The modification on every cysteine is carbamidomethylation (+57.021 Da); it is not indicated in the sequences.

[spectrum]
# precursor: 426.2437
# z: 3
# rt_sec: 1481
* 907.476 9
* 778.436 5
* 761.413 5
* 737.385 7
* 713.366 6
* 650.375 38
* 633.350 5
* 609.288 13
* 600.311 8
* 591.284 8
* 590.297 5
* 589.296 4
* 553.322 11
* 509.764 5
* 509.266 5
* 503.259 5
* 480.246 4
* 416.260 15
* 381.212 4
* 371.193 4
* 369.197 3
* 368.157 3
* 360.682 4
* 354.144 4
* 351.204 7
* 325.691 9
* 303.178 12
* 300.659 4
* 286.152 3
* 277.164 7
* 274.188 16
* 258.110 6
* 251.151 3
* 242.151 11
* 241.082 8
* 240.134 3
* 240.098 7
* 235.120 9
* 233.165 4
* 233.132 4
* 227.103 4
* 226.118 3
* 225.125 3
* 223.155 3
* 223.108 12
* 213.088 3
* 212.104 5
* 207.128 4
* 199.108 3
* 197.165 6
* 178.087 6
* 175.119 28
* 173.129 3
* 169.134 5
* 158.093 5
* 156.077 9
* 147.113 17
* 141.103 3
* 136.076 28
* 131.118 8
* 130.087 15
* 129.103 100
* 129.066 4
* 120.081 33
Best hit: KLQEQPHIQR (prob. 99%)
PTMs: none
Share of listed intensity explained: 27%
Bonds covered: 7 of 9
Observed mass: 1275.709 Da
Stretches of unproven order: K1-Q3
Peaks accounted for: 158.09 = y1-NH3+; 175.12 = y1+; 277.16 = y4++; 286.15 = y2-NH3+; 303.18 = y2+; 325.69 = y5++; 371.19 = LQE internal; 416.26 = y3+; 509.27 = y8-H2O++; 509.76 = y8-H2O++ iso1; 553.32 = y4+; 633.35 = y5-NH3+; 650.38 = y5+; 761.41 = y6-NH3+; 778.44 = y6+; 907.48 = y7+

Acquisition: Digestion protease: trypsin. Spectra were recorded on Q Exactive using HCD fragmentation.